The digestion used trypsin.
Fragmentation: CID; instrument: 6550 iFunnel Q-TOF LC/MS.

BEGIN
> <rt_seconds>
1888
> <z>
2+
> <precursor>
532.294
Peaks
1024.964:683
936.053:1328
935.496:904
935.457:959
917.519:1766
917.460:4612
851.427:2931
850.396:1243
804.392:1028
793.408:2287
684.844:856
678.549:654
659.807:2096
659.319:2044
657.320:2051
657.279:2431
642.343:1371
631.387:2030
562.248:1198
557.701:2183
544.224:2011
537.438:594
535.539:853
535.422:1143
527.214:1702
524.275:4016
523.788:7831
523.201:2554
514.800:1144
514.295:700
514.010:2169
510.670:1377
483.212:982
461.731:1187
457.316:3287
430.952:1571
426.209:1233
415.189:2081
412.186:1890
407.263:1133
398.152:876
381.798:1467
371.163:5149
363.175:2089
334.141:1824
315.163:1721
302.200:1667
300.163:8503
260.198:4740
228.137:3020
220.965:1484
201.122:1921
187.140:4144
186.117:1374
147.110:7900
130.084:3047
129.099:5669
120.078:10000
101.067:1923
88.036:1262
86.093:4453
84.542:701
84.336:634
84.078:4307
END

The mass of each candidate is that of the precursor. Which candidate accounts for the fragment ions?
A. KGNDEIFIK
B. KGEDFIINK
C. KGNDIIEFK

It's A: KGNDEIFIK.

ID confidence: 0.99
Fragment matches: 120.08: imm(F), 300.16: b3, 523.79: precursor-NH3++, 260.20: y2, 917.46: b8, 130.08: y1-NH3, 415.19: b4, 657.32: b6, 631.39: y5-H2O, 527.21: b5-NH3, 407.26: y3, 804.39: b7, 935.50: y8